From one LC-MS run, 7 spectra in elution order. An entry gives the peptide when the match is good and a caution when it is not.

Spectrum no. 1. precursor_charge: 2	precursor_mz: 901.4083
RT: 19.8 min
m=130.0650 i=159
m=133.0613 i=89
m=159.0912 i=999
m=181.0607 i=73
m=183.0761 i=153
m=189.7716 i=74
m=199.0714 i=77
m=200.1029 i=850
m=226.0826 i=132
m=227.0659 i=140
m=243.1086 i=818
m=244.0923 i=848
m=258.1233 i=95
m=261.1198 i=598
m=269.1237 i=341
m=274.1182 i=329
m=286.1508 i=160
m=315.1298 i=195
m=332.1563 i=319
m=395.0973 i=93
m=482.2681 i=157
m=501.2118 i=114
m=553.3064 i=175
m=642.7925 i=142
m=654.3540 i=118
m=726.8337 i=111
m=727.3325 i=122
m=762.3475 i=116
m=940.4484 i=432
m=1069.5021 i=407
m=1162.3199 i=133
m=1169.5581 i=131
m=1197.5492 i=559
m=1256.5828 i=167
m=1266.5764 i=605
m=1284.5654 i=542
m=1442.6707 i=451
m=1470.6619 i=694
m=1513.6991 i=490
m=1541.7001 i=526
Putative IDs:
* ERPVATGNDEQSWAQN (confidence 99%)
Peak labels:
m/z 159.0912: immonium W
m/z 200.1029: internal AQ
m/z 244.0923: y2-NH3
m/z 243.1086: y2-H2O
m/z 1470.6619: b13
m/z 1266.5764: b12-H2O
m/z 261.1198: y2
m/z 1197.5492: b11
m/z 1284.5654: b12
m/z 1541.7001: b14
m/z 1513.6991: a14
m/z 1442.6707: a13
m/z 940.4484: b9
m/z 1069.5021: b10
m/z 269.1237: b2-NH3
m/z 274.1182: internal SW
m/z 332.1563: y3
m/z 315.1298: y3-NH3
m/z 553.3064: b5
m/z 1256.5828: a12
m/z 286.1508: b2
m/z 482.2681: b4
m/z 642.7925: b12++
m/z 1169.5581: a11
m/z 727.3325: b13-H2O++ isotope
m/z 654.3540: b6
m/z 762.3475: b14-H2O++
m/z 501.2118: y4-NH3
m/z 726.8337: b13-H2O++
m/z 258.1233: internal WA
m/z 133.0613: y1

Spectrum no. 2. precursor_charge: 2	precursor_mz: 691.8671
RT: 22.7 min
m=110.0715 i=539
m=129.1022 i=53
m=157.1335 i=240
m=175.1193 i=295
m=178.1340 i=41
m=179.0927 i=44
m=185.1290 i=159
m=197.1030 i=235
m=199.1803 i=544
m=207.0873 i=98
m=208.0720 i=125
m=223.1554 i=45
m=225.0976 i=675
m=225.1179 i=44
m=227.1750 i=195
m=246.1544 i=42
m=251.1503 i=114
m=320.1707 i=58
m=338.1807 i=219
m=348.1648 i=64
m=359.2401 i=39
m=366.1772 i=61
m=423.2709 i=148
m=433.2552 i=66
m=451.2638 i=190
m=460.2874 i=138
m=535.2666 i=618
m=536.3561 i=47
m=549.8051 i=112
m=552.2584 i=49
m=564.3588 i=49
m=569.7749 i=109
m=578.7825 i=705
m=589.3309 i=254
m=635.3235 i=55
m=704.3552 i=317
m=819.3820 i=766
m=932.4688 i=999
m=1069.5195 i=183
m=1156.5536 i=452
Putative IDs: unassigned

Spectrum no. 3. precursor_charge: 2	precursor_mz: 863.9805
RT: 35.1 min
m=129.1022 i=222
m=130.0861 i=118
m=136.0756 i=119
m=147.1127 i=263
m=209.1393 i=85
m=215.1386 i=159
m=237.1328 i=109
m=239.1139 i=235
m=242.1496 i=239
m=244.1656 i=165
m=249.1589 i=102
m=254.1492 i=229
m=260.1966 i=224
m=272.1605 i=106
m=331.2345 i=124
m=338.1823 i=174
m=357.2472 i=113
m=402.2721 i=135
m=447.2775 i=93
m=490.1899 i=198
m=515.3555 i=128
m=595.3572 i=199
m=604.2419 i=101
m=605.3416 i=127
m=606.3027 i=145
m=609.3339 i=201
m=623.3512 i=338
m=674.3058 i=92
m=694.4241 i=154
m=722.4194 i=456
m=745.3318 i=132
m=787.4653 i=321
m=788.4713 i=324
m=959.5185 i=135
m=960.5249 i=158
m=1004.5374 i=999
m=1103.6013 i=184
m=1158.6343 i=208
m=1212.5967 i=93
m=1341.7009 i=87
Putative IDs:
* ITGITHVPYNDLAALK via the M+1 peak (confidence 99%)
Peak labels:
m/z 1004.5374: y9
m/z 722.4194: b7
m/z 623.3512: b6
m/z 147.1127: y1
m/z 239.1139: internal TH
m/z 254.1492: b3-H2O
m/z 260.1966: y2
m/z 129.1022: y1-H2O
m/z 595.3572: a6
m/z 490.1899: internal PYND
m/z 1103.6013: y10
m/z 338.1823: internal THV
m/z 244.1656: a3
m/z 215.1386: b2
m/z 694.4241: a7
m/z 606.3027: b11++
m/z 402.2721: y4
m/z 515.3555: y5
m/z 605.3416: b6-H2O
m/z 331.2345: y3
m/z 136.0756: immonium Y
m/z 130.0861: y1-NH3
m/z 237.1328: internal HV
m/z 272.1605: b3
m/z 209.1393: internal HV-CO

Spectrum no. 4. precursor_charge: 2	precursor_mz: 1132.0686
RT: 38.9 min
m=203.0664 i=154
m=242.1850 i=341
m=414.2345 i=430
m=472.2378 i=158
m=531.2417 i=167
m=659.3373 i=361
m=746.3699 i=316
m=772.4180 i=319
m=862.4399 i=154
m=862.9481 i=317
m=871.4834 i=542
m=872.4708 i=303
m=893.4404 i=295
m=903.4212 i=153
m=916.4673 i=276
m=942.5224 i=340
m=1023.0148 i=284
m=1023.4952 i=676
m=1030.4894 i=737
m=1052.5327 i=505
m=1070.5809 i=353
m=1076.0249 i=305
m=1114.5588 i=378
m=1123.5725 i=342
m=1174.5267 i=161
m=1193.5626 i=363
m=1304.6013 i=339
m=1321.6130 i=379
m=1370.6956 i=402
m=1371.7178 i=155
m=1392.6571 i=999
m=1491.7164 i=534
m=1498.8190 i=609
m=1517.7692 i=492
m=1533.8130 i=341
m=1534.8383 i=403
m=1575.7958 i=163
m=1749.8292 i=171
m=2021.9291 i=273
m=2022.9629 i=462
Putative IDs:
* IKGDTGSLVAQYHFGQAGVDSL (confidence 99%)
Peak labels:
m/z 1392.6571: y13
m/z 1030.4894: y10
m/z 871.4834: b9
m/z 1491.7164: y14
m/z 1517.7692: b14
m/z 414.2345: b4
m/z 1370.6956: b13
m/z 1321.6130: y12
m/z 1193.5626: y11
m/z 659.3373: b7
m/z 1070.5809: b11
m/z 1123.5725: precursor-NH3++
m/z 242.1850: b2
m/z 942.5224: b10
m/z 1304.6013: y12-NH3
m/z 772.4180: b8
m/z 746.3699: y8
m/z 893.4404: y9
m/z 1023.0148: b20++
m/z 2021.9291: y20
m/z 472.2378: y5-H2O
m/z 203.0664: internal DS

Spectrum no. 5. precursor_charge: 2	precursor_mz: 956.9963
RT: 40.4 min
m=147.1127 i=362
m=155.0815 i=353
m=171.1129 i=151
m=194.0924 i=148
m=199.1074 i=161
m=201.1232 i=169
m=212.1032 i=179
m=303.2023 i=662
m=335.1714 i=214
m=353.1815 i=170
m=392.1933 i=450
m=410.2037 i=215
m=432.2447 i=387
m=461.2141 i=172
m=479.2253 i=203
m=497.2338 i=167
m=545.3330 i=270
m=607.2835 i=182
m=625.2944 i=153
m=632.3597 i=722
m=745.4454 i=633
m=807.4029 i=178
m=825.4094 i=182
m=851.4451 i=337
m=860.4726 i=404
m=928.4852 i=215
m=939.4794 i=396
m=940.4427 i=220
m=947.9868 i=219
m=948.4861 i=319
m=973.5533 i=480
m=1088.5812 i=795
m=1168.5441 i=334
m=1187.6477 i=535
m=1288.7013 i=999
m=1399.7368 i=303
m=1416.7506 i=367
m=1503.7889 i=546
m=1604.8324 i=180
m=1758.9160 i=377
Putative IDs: no peptide assigned

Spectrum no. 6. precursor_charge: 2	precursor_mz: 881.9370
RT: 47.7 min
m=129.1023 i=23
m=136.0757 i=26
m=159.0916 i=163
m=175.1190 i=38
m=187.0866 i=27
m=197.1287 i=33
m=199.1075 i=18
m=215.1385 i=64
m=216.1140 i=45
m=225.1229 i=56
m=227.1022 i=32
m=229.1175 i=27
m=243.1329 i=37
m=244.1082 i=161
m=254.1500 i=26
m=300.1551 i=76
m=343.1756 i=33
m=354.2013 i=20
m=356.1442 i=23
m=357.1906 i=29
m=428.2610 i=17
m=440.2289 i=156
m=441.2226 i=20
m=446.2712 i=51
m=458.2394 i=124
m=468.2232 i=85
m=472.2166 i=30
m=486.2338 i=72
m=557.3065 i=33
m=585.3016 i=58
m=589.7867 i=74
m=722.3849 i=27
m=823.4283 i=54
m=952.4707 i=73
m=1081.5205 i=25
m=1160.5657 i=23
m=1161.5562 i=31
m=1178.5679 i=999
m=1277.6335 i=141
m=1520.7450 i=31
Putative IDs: no peptide assigned

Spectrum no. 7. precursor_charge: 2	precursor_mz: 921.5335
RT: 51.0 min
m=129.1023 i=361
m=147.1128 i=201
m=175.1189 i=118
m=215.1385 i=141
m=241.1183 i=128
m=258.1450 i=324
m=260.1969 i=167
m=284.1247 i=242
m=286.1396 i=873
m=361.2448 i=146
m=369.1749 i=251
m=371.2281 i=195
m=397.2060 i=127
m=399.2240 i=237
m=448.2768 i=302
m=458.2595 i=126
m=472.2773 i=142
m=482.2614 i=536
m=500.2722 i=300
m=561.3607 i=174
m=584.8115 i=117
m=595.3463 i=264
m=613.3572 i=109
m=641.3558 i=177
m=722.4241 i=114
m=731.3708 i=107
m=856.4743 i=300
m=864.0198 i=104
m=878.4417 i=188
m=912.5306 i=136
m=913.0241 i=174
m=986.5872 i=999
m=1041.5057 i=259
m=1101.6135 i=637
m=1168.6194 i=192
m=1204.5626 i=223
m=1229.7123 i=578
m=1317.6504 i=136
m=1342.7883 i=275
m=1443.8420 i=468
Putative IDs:
* N(deam)GLITLKDPTNILSTIK (confidence 99%)
Peak labels:
m/z 986.5872: y9
m/z 286.1396: b3
m/z 1101.6135: y10
m/z 1229.7123: y11
m/z 482.2614: b5-H2O
m/z 1443.8420: y13
m/z 129.1023: y1-H2O
m/z 258.1450: a3
m/z 448.2768: y4
m/z 856.4743: b8
m/z 500.2722: b5
m/z 1342.7883: y12
m/z 595.3463: b6-H2O
m/z 399.2240: b4
m/z 147.1128: y1
m/z 371.2281: a4
m/z 1168.6194: b11
m/z 641.3558: b12++
m/z 561.3607: y5
m/z 913.0241: precursor-NH3++
m/z 260.1969: y2
m/z 361.2448: y3
m/z 472.2773: a5
m/z 215.1385: internal IT
m/z 912.5306: precursor-H2O++
m/z 458.2595: internal TLKD
m/z 584.8115: b11++
m/z 722.4241: y13++
m/z 613.3572: b6
m/z 864.0198: y16++

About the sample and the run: The digesting enzyme was trypsin. Run on Q Exactive.